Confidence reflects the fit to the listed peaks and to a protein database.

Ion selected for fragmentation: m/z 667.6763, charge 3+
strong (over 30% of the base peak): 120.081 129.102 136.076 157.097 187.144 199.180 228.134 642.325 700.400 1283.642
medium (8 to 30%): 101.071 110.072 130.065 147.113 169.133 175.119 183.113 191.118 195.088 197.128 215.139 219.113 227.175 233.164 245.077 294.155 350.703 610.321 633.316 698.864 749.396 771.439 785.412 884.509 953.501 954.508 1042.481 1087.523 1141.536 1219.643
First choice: GVAFETIPVDLM(ox)K(gg)GEHK
Confidence: 90%
Precursor mass error: +1.7 ppm
Matched intensity: 60%
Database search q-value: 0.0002
Protein: Glutathione S-transferase F9 (GSTF9, O80852)
Order not shown by the fragments: G1-V2, F4-E5, P8-V9, D10-H16
Interpreted peaks: 147.113 = y1, 1087.523 = y8, 1283.642 = y10, 642.325 = y10²⁺, 698.864 = y11²⁺, 749.396 = y12²⁺, 157.097 = b2, 228.134 = b3, 1219.643 = y10-CH4SO, 610.321 = y10-CH4SO²⁺, 633.316 = y10-H2O²⁺, 129.102 = a2, 169.133 = internal-PV-CO, 187.144 = internal-TI-CO, 191.118 = internal-AF-CO, 197.128 = internal-PV, 215.139 = internal-TI, 219.113 = internal-AF, 110.072 = immonium H, 120.081 = immonium F

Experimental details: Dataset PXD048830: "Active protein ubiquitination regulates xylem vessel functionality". The sample comes from Arabidopsis thaliana. Recorded for this sample: material: seedling; treatment: dexamethasone (DEX); dose: 10 uM; time: 6 h; medium: Murashige and Skoog medium; extract: ubiquitin remnant (K-ε-GG) peptide immunoprecipitation. Digested with trypsin. Setup: Q Exactive Plus, HCD.